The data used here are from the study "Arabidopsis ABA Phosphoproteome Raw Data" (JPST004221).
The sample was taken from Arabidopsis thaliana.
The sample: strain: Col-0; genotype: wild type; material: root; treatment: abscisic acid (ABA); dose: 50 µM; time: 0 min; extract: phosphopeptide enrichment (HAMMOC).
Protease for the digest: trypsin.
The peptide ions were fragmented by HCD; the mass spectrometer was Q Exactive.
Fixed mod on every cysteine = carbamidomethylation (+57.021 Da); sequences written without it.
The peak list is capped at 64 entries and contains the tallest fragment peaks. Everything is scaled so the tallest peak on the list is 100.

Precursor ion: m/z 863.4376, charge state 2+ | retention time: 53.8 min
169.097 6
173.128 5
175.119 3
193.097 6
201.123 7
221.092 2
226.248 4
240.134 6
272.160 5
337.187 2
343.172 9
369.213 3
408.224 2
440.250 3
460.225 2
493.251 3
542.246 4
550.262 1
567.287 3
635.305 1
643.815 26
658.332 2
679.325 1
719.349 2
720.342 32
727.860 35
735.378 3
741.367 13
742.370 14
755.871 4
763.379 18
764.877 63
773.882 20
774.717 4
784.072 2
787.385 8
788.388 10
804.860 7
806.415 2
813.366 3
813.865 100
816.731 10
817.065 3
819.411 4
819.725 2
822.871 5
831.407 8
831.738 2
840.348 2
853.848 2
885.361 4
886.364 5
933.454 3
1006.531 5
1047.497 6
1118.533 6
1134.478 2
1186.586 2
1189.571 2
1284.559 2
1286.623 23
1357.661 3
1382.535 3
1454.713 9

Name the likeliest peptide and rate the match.
1. SIAPAPAANNVPYGNNR: 99%

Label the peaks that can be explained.
175.119,y1
460.225,y4
720.342,y6
819.411,y7
933.454,y8
1047.497,y9
1118.533,y10
1189.571,y11
1286.623,y12
643.815,y12++
1357.661,y13
1454.713,y14
727.860,y14++
763.379,y15++
201.123,b2
272.160,b3
369.213,b4
440.250,b5
1006.531,b11
635.305,y12-NH3++
719.349,y14-NH3++
173.128,a2
240.134,int. APA
337.187,int. APAP
408.224,int. PAPAA
567.287,int. PAANNV